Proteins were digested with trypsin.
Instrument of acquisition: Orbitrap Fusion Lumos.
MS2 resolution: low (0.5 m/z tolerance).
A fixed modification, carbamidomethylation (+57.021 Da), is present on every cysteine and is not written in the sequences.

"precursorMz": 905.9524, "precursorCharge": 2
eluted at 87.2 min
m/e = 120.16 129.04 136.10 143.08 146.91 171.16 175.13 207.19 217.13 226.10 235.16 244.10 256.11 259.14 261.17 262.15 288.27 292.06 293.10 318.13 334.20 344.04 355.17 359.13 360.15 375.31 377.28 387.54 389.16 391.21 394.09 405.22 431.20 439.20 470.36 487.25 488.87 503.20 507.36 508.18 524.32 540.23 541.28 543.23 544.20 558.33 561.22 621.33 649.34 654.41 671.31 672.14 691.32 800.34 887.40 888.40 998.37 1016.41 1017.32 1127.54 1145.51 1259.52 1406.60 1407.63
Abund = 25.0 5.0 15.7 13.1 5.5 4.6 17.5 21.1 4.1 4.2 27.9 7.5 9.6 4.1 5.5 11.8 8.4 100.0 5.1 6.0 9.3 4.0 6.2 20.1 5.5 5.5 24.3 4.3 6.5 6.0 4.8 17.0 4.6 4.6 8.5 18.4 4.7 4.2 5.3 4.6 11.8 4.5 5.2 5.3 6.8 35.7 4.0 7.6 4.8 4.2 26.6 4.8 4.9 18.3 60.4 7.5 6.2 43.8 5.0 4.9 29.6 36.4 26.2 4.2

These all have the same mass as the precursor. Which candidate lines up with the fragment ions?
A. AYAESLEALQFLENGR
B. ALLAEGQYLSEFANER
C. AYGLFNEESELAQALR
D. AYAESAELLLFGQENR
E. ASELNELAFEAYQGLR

The answer is AYGLFNEESELAQALR, option C. Ion matches (b and y): 4 for A, 2 for B, 15 for C, 3 for D and 2 for E.

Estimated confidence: 0.99
Peak assignments:
175.13: y1+
288.27: y2+
359.13: y3+
487.25: y4+
558.33: y5+
671.31: y6+
800.34: y7+
887.40: y8+
1016.41: y9+
1145.51: y10+
1259.52: y11+
1406.60: y12+
235.16: b2+
292.06: b3+
405.22: b4+
540.23: y5-H2O+
541.28: y5-NH3+
654.41: y6-NH3+
998.37: y9-H2O+
1127.54: y10-H2O+
217.13: b2-H2O+
649.34: b6-NH3+
207.19: a2+
377.28: a4+
524.32: a5+
120.16: imm F
136.10: imm Y
360.15: y3+ isotope
672.14: y6+ isotope
888.40: y8+ isotope
1017.32: y9+ isotope
1407.63: y12+ isotope